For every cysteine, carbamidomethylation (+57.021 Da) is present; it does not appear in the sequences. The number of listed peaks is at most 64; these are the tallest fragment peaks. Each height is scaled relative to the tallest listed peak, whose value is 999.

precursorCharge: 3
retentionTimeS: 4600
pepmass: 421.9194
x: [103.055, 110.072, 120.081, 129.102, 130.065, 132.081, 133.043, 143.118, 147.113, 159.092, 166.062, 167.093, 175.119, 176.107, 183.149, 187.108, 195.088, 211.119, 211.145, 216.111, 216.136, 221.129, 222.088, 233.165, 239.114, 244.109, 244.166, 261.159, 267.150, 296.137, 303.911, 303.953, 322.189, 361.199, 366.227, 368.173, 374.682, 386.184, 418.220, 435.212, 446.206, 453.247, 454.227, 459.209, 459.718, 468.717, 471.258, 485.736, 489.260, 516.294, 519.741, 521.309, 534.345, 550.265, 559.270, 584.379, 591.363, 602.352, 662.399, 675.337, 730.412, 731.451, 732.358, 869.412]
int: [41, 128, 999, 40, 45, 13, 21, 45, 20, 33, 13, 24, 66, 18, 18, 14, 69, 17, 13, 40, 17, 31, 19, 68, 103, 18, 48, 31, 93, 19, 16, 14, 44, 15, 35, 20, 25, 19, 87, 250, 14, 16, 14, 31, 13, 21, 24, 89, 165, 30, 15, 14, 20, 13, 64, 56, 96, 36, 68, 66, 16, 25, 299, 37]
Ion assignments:
y1: 175.119
y2: 322.189
y4: 534.345
y5: 591.363
y6: 662.399
b6: 602.352
b8: 730.412
b5-H2O: 471.258
imm. F: 120.081
Candidates:
#1 KTGTTIAGLVFR: 99%
Intensity explained: 35%
Cleavages seen: 5 of 11
Measured neutral mass: 1262.736 Da
Likely also present: FFTHGWAGWR, 3+, precursor 422.21. Ions: y2 361.199, y3 418.220, y4 489.260, y5 675.337, y6 732.358

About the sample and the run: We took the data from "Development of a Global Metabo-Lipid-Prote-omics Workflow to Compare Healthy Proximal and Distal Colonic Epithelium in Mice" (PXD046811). Organism(s): Mus musculus. Conditions of this sample: genotype: wild type; health: healthy. Cleavage enzyme: trypsin. MS/MS on Q Exactive HF-X, fragmentation by HCD.